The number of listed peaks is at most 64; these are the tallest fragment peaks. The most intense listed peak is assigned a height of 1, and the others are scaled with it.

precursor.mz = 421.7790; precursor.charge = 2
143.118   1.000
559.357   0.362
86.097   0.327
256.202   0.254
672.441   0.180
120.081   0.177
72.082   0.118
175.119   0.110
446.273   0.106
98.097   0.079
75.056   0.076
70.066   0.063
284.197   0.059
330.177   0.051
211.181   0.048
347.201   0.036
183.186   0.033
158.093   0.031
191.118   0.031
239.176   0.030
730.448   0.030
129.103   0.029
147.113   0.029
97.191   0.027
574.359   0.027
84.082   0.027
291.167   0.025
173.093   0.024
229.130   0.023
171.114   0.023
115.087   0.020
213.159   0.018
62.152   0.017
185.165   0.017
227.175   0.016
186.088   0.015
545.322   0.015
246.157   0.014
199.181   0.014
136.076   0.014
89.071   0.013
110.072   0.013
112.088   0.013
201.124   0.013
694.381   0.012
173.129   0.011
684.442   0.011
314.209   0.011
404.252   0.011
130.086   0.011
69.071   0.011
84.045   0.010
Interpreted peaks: 86.10: L/I immonium; 112.09: R-NH3 immonium; 143.12: a2; 158.09: y1-NH3; 171.11: b2; 173.13: SI-CO internal; 175.12: y1; 199.18: LL-CO internal; 201.12: SI internal; 227.18: LL internal; 256.20: a3; 284.20: b3; 446.27: y4; 559.36: y5; 672.44: y6
Leading candidate: LGLLASIR
Conf.: probable
Lower-ranked matches: nothing close
Modifications: none | Molecular formula: C38H71N11O10 | Calculated monoisotopic mass: 841.5385 Da | Share of listed intensity explained: 67% | Bond coverage: 4 of 7 | Order not shown by the fragments: L1-G2, A5-I7

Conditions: Six edible insect species were profiled by nanoflow LC-MS/MS to build homology-based protein databases and detect allergens. The design compares species rather than treatments. Experimental condition: material: dried whole insect powder. Enzyme used for proteolysis: trypsin. What were the spectra measured on? Q Exactive HF.